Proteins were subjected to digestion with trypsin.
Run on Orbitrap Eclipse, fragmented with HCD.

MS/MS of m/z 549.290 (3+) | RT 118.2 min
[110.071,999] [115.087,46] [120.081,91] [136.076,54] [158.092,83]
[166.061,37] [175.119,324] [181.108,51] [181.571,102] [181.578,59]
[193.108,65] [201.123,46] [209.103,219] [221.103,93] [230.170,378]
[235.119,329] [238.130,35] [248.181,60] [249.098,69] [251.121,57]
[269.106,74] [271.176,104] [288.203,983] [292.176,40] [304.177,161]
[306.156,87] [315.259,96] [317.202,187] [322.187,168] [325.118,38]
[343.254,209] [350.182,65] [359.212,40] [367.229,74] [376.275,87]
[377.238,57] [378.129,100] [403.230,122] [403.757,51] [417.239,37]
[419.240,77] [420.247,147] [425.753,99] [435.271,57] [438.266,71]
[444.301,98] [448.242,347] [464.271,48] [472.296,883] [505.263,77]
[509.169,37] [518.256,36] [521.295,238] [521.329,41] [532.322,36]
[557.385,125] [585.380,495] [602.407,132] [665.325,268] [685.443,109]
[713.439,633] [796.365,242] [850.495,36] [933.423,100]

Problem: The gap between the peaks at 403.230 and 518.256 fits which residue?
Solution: The gap is 115.026, which matches aspartate (D), residue mass 115.027.

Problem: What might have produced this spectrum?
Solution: [TMT6plex]-LEIQHMFDDLR (confidence 99%)

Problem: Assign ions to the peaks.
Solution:
mz,ion
110.07,imm(H)
120.08,imm(F)
158.09,y1-NH3+
175.12,y1+
230.17,tag ion
251.12,y4-NH3++
269.11,internal HM
271.18,y2-NH3+
288.20,y2+
315.26,a1+
343.25,b1+
378.13,internal FDD
403.23,y3+
417.24,b5-NH3++
425.75,b5++
444.30,a2+
472.30,b2+
509.17,internal MFDD
518.26,y4+
557.39,a3+
585.38,b3+
665.33,y5+
685.44,a4+
713.44,b4+
796.37,y6+
850.50,b5+
933.42,y7+

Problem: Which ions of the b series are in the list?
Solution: b1, b2, b3, b4 and b5.

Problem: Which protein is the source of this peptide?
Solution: Mitogen-activated protein kinase kinase kinase 10 (Map3k10, Q66L42), residues 382 to 392.

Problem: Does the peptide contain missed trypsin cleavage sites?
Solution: Missed sites: 0.

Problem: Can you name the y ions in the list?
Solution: y1, y2, y3, y4, y5, y6 and y7.